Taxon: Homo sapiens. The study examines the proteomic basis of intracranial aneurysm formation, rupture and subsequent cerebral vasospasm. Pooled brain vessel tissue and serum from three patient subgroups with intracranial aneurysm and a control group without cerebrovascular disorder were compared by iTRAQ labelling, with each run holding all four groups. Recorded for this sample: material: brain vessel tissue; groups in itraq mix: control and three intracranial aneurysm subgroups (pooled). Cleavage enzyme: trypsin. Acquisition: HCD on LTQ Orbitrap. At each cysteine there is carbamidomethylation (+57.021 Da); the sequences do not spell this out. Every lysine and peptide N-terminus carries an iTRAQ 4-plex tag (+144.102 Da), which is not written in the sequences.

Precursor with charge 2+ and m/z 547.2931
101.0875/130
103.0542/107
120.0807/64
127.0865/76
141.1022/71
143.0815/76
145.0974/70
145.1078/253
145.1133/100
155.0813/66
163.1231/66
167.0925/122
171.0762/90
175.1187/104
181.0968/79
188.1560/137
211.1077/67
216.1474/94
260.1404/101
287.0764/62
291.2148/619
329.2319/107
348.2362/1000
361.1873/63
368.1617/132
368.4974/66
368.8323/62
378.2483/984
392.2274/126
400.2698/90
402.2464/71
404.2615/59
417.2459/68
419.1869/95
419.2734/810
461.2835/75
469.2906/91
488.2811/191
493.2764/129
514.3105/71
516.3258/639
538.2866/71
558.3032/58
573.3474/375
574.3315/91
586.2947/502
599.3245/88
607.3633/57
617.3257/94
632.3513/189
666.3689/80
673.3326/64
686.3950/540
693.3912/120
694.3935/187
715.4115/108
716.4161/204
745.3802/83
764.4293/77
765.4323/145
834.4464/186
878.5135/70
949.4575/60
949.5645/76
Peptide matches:
- N[Deamidated]TTPNFVR (0.40)
- something unlisted (0.60)
Precursor neutral mass: 1092.572 Da
Fragment assignments: 120.08 (immonium F) | 175.12 (y(1)+) | 260.14 (b(1)+) | 361.19 (b(2)+) | 538.29 (p-H2O++) | 632.35 (y(5)+) | 673.33 (b(5)+) | 834.45 (y(7)+)